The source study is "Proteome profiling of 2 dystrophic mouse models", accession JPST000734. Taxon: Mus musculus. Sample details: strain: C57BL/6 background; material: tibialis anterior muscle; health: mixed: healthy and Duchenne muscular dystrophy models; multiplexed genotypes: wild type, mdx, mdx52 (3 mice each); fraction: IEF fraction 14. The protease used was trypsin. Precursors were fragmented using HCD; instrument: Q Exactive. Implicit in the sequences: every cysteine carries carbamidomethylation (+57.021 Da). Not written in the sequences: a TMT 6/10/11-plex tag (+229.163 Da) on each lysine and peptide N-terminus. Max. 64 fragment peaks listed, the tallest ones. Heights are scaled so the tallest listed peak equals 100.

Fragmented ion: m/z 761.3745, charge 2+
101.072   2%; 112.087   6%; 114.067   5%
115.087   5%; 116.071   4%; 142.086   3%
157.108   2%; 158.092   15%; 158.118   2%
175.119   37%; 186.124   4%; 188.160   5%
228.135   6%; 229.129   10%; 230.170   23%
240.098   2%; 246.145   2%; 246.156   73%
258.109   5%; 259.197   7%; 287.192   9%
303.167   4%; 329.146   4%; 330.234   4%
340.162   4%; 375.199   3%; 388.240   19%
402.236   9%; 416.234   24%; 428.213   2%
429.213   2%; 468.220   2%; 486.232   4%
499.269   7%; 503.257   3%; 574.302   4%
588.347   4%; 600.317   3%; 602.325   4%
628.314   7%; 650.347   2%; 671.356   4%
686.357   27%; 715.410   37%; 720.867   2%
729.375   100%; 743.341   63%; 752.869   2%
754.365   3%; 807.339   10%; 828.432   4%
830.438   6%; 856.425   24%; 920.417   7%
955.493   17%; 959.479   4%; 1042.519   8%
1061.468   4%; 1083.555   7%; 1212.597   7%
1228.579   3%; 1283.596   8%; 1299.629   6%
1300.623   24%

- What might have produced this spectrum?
  GEM(ox)EDIVQEAR (prob. 99%)

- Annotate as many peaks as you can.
  175.119 (y1+) | 246.156 (y2+) | 375.199 (y3+) | 503.257 (y4+) | 602.325 (y5+) | 715.410 (y6+) | 830.438 (y7+) | 959.479 (y8+) | 287.192 (b1+) | 416.234 (b2+) | 807.339 (b5+) | 920.417 (b6+) | 157.108 (y1-H2O+) | 158.092 (y1-NH3+) | 229.129 (y2-NH3+) | 486.232 (y4-NH3+) | 1042.519 (y9-CH4SO+) | 499.269 (b3-CH4SO+) | 628.314 (b4-CH4SO+) | 743.341 (b5-CH4SO+) | 856.425 (b6-CH4SO+) | 955.493 (b7-CH4SO+) | 1083.555 (b8-CH4SO+) | 1212.597 (b9-CH4SO+) | 259.197 (a1+) | 388.240 (a2+) | 729.375 (p-CH4SO++) | 752.869 (p-NH3++) | 329.146 (QEA internal) | 428.213 (VQEA internal) | 101.072 (Q immonium) | 112.087 (R-NH3 immonium) | 230.170 (intact tag)

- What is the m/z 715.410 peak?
  m/z 715.410: y6+, the last 6 residues (IVQEAR), charge 1+.

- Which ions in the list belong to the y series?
  y1, y2, y3, y4, y5, y6, y7 and y8.

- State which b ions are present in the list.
  b1, b2, b5 and b6.

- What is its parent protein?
  Myosin-2 (Myh2, G3UW82), residues 1746 to 1756; number of other genes with the same peptide: 2.